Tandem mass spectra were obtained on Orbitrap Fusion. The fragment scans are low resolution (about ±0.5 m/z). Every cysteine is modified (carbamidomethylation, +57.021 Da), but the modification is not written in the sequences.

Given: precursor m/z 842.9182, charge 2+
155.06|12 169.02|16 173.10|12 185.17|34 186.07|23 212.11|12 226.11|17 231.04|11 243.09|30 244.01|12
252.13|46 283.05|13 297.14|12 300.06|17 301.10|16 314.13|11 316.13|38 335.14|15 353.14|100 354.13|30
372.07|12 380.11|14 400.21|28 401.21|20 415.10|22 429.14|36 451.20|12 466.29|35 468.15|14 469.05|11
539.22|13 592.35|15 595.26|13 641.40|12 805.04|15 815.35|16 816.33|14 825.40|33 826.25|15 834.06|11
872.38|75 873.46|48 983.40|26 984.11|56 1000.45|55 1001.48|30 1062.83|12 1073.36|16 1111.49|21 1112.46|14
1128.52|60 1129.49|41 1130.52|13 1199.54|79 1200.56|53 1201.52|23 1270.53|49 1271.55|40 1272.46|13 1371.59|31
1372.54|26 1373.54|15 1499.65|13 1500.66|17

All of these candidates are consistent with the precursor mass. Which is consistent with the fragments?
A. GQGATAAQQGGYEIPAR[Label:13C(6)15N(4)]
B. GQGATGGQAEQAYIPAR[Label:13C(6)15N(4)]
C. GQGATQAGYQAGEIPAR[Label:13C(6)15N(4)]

Choice A (GQGATAAQQGGYEIPAR[Label:13C(6)15N(4)]). Tally of matched b and y ions: 17 for A, 11 for B and 13 for C.

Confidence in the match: 0.99
Peak annotations: y1 = 185.17, y3 = 353.14, y4 = 466.29, y5 = 595.26, y7 = 815.35, y8 = 872.38, y9 = 1000.45, y10 = 1128.52, y11 = 1199.54, y12 = 1270.53, y13 = 1371.59, y15 = 1499.65, b2 = 186.07, b3 = 243.09, b4 = 314.13, b5 = 415.10, b16 = 1500.66, y3-H2O = 335.14, y9-NH3 = 983.40, y10-NH3 = 1111.49, b2-NH3 = 169.02, b3-NH3 = 226.11, b4-NH3 = 297.14, b6-H2O = 468.15, b7-H2O = 539.22, b12-NH3 = 1073.36, prec-H2O(2+) = 834.06, y3 13C = 354.13, y8 13C = 873.46, y9 13C = 1001.48, y10-NH3 13C = 1112.46, y10 13C = 1129.49, y11 13C = 1200.56, y12 13C = 1271.55, y13 13C = 1372.54